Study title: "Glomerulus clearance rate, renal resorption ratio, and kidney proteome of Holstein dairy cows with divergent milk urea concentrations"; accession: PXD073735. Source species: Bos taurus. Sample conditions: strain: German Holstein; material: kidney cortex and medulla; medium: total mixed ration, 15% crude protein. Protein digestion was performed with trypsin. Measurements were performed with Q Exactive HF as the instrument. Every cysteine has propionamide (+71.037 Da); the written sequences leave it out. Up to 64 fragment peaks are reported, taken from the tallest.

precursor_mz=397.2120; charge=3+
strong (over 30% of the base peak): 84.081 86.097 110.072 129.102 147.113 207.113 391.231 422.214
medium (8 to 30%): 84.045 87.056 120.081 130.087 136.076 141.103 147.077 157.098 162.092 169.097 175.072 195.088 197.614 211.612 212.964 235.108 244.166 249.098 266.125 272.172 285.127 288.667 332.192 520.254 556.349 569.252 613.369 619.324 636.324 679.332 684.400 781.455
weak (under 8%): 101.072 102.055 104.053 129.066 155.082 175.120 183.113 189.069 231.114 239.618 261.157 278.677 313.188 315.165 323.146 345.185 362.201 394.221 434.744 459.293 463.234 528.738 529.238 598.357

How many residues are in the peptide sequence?
Peptide length = 12 residues.

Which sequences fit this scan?
SFSSPAGPSKPK - secure

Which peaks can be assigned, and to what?
a2 at 207.11; y1-H2O at 129.10; y8^2 at 391.23; K-NH3 immonium at 84.08; y1 at 147.11; F immonium at 120.08; y6 at 613.37; y1-NH3 at 130.09; y7 at 684.40; y2 at 244.17; b2 at 235.11; y8 at 781.46; y5 at 556.35; y5^2 at 278.68; int PSK at 313.19; y4 at 459.29; y9^2 at 434.74

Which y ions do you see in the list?
y1, y2, y4, y5, y6, y7, y8 and y9.

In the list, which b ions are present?
b2.

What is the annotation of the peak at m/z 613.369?
The peak at m/z 613.369 comes from y6, that is, the last 6 residues (GPSKPK), charge 1+.

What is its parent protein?
Tether containing UBX domain for GLUT4 (ASPSCR1, A5PK76), residues 289 to 300.